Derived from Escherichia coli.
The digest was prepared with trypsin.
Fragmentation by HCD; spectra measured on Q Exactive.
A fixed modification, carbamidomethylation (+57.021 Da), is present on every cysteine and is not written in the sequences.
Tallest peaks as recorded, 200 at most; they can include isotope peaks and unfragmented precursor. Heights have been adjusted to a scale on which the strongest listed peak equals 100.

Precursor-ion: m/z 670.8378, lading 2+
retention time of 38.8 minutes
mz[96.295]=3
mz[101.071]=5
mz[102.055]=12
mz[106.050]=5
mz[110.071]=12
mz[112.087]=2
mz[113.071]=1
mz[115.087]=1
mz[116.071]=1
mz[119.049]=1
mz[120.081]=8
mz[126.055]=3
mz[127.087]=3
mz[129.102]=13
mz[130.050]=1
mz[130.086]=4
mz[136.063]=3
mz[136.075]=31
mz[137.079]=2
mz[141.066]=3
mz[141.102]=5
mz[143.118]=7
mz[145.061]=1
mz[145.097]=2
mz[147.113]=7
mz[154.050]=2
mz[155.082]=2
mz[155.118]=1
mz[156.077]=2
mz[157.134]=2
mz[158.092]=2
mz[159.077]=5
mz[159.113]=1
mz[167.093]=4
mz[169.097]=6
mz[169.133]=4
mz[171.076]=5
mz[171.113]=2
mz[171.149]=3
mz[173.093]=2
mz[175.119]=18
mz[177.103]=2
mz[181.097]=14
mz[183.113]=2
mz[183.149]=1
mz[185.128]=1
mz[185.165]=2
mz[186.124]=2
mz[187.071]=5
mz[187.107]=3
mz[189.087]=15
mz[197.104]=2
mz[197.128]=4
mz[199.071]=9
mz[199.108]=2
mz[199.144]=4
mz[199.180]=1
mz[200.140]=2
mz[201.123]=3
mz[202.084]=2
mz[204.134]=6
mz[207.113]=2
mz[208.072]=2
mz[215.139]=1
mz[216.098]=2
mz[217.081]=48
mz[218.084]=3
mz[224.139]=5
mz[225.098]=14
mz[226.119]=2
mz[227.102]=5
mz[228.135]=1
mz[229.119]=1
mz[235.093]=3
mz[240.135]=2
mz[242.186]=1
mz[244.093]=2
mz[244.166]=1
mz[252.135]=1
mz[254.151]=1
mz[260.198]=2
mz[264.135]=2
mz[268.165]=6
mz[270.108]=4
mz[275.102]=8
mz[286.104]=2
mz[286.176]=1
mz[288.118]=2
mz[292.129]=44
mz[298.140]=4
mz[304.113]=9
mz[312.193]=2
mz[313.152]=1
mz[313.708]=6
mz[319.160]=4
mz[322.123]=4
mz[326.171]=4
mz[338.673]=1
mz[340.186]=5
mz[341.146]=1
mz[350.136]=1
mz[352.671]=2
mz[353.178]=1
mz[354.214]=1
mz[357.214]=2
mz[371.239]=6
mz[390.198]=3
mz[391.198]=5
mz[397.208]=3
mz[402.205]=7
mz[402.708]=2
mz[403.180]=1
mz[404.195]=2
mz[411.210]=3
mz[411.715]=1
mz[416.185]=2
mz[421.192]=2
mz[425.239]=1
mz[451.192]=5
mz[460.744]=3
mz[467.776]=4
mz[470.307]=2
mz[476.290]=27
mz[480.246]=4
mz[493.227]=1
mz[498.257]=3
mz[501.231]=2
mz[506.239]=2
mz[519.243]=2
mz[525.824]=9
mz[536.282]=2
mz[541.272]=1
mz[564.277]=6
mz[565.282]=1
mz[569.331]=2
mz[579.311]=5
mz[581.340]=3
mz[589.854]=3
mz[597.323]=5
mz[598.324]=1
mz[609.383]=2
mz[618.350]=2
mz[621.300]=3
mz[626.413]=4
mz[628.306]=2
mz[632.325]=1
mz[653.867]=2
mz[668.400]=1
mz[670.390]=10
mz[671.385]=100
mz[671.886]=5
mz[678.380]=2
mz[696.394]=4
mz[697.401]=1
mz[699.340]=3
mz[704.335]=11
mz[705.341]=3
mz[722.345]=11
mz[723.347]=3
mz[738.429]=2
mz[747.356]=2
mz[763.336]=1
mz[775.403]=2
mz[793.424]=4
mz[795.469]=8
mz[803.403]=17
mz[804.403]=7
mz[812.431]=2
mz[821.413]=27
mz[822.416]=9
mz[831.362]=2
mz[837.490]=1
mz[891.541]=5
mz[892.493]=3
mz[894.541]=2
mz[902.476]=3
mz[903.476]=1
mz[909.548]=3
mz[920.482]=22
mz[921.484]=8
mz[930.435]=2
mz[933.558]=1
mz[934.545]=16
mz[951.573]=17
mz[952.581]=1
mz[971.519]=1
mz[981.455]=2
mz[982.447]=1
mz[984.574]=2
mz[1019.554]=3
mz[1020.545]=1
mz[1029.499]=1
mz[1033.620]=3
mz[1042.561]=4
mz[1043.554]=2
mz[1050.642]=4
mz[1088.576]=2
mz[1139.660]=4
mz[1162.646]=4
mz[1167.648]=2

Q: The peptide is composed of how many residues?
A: 13 residues long.

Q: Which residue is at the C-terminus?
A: That is serine (S).

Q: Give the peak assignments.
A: 106.050 -> y1+ +S, 235.093 -> y2+ +E, 322.123 -> y3+ +S, 421.192 -> y4+ +V, 225.098 -> b2+ +SH, 451.192 -> b4+ +PE, 564.277 -> b5+ +I, 621.300 -> b6+ +G, 722.345 -> b7+ +T, 821.413 -> b8+ +V, 411.210 -> b8++, 920.482 -> b9+ +V, 460.744 -> b9++, 1019.554 -> b10+ +V, 217.081 -> y2-H2O+, 304.113 -> y3-H2O+, 403.180 -> y4-H2O+, 704.335 -> b7-H2O+, 352.671 -> b7-H2O++, 803.403 -> b8-H2O+, 402.205 -> b8-H2O++, 902.476 -> b9-H2O+, 1088.576 -> b11-H2O+, 197.104 -> a2+, 536.282 -> a5+, 793.424 -> a8+, 892.493 -> a9+, 268.165 -> int. VVS-H2O, 286.176 -> int. VVS, 340.186 -> int. PEI, 357.214 -> int. GTVV, 397.208 -> int. PEIG, 498.257 -> int. PEIGT, 597.323 -> int. PEIGTV, 102.055 -> imm(E), 110.071 -> imm(H), 218.084 -> y2-H2O+ isotope, 402.708 -> b8-H2O++ isotope, 411.715 -> b8++ isotope, 565.282 -> b5+ isotope, 598.324 -> int. PEIGTV isotope, 705.341 -> b7-H2O+ isotope, 723.347 -> b7+ isotope, 804.403 -> b8-H2O+ isotope, 822.416 -> b8+ isotope, 903.476 -> b9-H2O+ isotope, 921.484 -> b9+ isotope

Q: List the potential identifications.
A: SHPEIGTVVVSES (very high, 99%)